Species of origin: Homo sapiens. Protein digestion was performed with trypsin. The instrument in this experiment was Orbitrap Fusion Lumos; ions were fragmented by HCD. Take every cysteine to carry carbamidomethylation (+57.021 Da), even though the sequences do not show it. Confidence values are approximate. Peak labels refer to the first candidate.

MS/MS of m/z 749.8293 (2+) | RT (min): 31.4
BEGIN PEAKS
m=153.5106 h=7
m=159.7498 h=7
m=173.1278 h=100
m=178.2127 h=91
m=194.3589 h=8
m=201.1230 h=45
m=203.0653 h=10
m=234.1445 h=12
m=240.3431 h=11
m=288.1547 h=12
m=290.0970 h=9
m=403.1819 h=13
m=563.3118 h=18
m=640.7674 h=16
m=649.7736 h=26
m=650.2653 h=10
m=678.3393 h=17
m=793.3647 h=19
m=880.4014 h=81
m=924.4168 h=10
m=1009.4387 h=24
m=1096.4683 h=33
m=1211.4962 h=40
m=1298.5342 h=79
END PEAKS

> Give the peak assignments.
234.1445 -> y(2); 563.3118 -> y(4); 678.3393 -> y(5); 793.3647 -> y(6); 880.4014 -> y(7); 1009.4387 -> y(8); 1096.4683 -> y(9); 1211.4962 -> y(10); 1298.5342 -> y(11); 649.7736 -> y(11)^2+; 201.1230 -> b(2); 288.1547 -> b(3); 403.1819 -> b(4); 640.7674 -> y(11)-18^2+; 173.1278 -> a(2); 203.0653 -> internal SD; 290.0970 -> internal SDS

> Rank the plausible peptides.
SLSDSESDDSK[GG]SK
Match probability: 95%
Next best: none close